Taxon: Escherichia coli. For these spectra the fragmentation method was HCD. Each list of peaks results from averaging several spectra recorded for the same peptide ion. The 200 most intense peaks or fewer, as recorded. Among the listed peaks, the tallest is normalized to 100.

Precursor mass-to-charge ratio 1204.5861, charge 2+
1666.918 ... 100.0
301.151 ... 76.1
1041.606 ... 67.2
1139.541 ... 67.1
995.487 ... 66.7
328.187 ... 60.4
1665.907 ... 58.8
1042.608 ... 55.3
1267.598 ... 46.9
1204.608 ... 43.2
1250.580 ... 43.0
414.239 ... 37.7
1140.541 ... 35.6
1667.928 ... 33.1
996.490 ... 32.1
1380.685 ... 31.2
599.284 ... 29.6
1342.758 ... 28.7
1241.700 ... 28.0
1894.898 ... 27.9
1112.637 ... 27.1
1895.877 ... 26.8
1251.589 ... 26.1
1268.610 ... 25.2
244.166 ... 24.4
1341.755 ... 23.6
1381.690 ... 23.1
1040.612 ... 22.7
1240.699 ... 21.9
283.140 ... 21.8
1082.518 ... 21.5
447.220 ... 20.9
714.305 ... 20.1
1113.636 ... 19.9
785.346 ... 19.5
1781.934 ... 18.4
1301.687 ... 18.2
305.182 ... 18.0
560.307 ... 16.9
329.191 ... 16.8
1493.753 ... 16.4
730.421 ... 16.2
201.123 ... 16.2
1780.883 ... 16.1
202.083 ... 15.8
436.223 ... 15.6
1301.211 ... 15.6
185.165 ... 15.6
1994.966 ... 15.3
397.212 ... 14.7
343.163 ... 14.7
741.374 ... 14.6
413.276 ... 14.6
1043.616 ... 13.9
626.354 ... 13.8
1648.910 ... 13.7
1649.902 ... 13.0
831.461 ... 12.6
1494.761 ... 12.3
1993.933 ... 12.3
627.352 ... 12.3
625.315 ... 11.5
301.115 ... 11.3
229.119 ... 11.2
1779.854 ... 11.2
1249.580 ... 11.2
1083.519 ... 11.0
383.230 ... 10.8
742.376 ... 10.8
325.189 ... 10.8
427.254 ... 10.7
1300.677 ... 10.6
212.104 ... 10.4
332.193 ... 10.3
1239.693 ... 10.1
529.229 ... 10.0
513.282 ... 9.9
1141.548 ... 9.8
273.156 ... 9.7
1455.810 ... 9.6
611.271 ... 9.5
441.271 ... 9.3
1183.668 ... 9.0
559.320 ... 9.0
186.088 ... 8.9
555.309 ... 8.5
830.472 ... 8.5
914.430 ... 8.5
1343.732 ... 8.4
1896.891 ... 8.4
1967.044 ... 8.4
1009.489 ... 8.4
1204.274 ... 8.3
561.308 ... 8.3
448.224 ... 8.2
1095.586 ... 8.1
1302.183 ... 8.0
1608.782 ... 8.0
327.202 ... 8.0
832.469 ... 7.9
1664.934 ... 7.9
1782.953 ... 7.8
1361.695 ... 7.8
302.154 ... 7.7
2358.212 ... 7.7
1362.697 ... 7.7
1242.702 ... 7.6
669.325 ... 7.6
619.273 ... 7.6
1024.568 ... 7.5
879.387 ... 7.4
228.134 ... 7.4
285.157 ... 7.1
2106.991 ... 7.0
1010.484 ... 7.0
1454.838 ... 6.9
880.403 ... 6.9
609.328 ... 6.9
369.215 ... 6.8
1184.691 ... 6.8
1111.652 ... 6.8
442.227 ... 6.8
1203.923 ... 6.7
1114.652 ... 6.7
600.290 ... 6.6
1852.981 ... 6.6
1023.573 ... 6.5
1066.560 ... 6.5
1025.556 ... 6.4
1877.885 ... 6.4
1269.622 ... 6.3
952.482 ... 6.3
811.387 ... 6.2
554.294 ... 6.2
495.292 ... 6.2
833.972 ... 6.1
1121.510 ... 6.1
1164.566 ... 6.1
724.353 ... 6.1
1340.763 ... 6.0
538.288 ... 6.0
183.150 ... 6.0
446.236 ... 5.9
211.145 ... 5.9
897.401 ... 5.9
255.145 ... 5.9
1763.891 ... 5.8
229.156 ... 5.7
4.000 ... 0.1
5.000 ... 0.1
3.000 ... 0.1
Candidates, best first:
- NSVLVDN(deam)GDLIQGSPLADYMSAK (high, 99%)
Modified residues: deamidation on N7
Cleavages seen: 16 of 22
Order not shown by the fragments: N1-S2, D6-G8, P15-L16, S21-K23
Explained peaks: 305.182 y3, 436.223 y4, 599.284 y5, 714.305 y6, 785.346 y7, 995.487 y9, 1082.518 y10, 1139.541 y11, 1267.598 y12, 1380.685 y13, 1493.753 y14, 1608.782 y15, 1895.877 y18, 1994.966 y19, 202.083 b2, 301.151 b3, 414.239 b4, 201.123 y2-NH3, 1121.510 y11-H2O, 1249.580 y12-H2O, 1250.580 y12-NH3, 1877.885 y18-H2O, 283.140 b3-H2O, 397.212 b4-NH3, 495.292 b5-H2O, 897.401 b9-H2O, 273.156 a3, 328.187 int. LVD, 369.215 int. SPLA, 427.254 int. VLVD, 302.154 b3 M+1, 329.191 int. LVD M+1, 600.290 y5 M+1, 996.490 y9 M+1, 1083.519 y10 M+1, 1140.541 y11 M+1, 1141.548 y11 M+2, 1251.589 y12-NH3 M+1, 1268.610 y12 M+1, 1269.622 y12 M+2, 1381.690 y13 M+1, 1494.761 y14 M+1, 1896.891 y18 M+1